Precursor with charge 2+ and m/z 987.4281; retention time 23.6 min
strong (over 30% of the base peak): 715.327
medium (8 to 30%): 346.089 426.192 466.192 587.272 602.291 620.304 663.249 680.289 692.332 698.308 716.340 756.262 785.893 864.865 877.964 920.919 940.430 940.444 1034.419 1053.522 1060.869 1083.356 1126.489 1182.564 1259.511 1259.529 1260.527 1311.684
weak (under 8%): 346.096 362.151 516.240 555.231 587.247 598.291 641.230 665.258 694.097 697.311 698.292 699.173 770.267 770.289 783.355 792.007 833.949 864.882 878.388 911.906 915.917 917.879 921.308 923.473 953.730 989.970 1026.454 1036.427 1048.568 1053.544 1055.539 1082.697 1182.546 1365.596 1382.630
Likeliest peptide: (ac)-TEKDAQPQLEEADDDLD (confident)
Mods: acetylation on the N-terminus; Molecular formula: C80H124N20O38; Calculated mass: 1972.8385 Da; Error: +1.6 ppm; Cleavages seen: 10 of 16; Species: Mus musculus; Precursor neutral mass: 1972.842 Da; Order not shown by the fragments: T1-D4, P7-Q8, D15-L16
Peak assignments: 715.327 = b6 | 587.272 = b5 | 1260.527 = y11 13C | 346.089 = int DDD | 1259.529 = y11 | 1053.522 = b9 | 663.249 = y6 | 1034.419 = y9 | 920.919 = b16++ | 940.444 = b8 | 1182.564 = b10 | 362.151 = y3 | 911.906 = b16-H2O++ | 516.240 = b4 | 697.311 = b6-H2O | 1382.630 = b12 | 1365.596 = b12-NH3 | 698.292 = b6-NH3

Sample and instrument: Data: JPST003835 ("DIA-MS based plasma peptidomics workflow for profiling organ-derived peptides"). Sample source (organism): Mus musculus. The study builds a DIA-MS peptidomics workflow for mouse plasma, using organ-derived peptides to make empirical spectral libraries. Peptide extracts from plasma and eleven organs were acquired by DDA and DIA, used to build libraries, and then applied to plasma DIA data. Sample conditions: material: liver; extract: endogenous peptide extract. The peptides under study were measured in the absence of a protease digestion step. Which instrument? timsTOF HT.